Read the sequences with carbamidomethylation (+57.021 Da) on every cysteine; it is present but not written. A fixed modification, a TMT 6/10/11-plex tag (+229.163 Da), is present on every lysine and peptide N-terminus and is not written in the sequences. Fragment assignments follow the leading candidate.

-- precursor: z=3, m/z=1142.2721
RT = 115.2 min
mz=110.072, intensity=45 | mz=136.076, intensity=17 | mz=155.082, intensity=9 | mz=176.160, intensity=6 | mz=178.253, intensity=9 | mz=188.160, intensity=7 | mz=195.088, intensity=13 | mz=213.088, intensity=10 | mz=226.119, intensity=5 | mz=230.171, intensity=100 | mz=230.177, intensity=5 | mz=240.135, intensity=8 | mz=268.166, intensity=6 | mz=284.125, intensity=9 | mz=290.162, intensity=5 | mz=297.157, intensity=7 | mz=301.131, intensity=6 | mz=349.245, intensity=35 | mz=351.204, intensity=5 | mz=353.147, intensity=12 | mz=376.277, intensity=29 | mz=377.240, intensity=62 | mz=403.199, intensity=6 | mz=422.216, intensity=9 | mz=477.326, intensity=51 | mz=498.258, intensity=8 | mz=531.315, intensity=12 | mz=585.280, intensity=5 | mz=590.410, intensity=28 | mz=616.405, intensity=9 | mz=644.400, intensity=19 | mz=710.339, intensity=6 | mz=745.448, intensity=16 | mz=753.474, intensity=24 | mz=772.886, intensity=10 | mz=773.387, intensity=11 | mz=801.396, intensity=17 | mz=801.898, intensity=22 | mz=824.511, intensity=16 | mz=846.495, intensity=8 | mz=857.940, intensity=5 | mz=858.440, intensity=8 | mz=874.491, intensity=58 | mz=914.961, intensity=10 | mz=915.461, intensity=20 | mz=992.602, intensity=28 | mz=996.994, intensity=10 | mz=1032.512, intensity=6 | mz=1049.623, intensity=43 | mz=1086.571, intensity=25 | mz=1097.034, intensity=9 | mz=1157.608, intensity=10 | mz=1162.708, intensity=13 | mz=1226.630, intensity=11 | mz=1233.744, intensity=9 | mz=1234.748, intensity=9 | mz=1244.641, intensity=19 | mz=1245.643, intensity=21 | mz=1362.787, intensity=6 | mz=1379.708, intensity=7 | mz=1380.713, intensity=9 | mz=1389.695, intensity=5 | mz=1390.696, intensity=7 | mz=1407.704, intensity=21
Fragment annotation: 230.171 (cleaved tag), 377.240 (b1+), 874.491 (b6+), 477.326 (y2+), 110.072 (imm H), 1049.623 (y8+), 349.245 (a1+), 376.277 (y1+), 590.410 (y3+), 992.602 (y7+), 1086.571 (b8+), 753.474 (y4+), 801.898 (b13++ isotope), 1407.704 (b11+), 1245.643 (b10+ isotope), 915.461 (b15++ isotope), 644.400 (b4+), 1244.641 (b10+), 136.076 (imm Y), 801.396 (b13++), 824.511 (y5+), 745.448 (b5+), 1162.708 (y9+), 195.088 (internal HG), 531.315 (b3+), 773.387 (b12++ isotope), 1226.630 (b10-H2O+), 772.886 (b12++), 213.088 (internal PD), 914.961 (b15++), 1157.608 (b9+), 616.405 (a4+), 1234.748 (y10+ isotope), 284.125 (internal PDA), 1380.713 (a11+ isotope), 422.216 (internal HGLN), 155.082 (internal PG), 1233.744 (y10+), 846.495 (a6+), 240.135 (internal PAA), 858.440 (b14++ isotope), 498.258 (internal PGLTE), 297.157 (internal GPAA), 1390.696 (b11-H2O+ isotope), 1379.708 (a11+), 268.166 (internal PGL), 403.199 (internal PAAY), 1362.787 (y11+), 301.131 (internal YH), 1389.695 (b11-H2O+), 226.119 (internal GPA), 857.940 (b14++)
ID: FPGLTEPDASYHGLNYAEALGPAAYITK
How sure: very high
Modified residues: only the fixed ones | Chemical formula: C153[13C]8H240N34[15N]2O46 | Monoisotopic mass: 3423.7757 Da | Error: +5.5 ppm | Intensity explained: 92% | Cleavages seen: 23 of 27 | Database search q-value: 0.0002 | Source protein: O-acetylhomoserine/O-acetylserine sulfhydrylase (Dhaf_1146, B8G0Z0) | Residues: 236-263 | Protein's organism: Desulfitobacterium hafniense | Measured neutral mass: 3423.794 Da | Residues the ladder does not order: P2-G3, P7-D8, Y16-A17, P22-A23

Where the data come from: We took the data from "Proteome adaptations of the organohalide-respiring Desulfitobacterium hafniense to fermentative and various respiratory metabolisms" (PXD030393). Sample species: Desulfitobacterium hafniense DCB-2. Conditions of this sample: strain: DCB-2; material: cells; extract: OFF-Gel peptide fraction; fraction: 02. enzyme=trypsin. The fragmentation method was HCD, and the measurements were made on Orbitrap Fusion Lumos.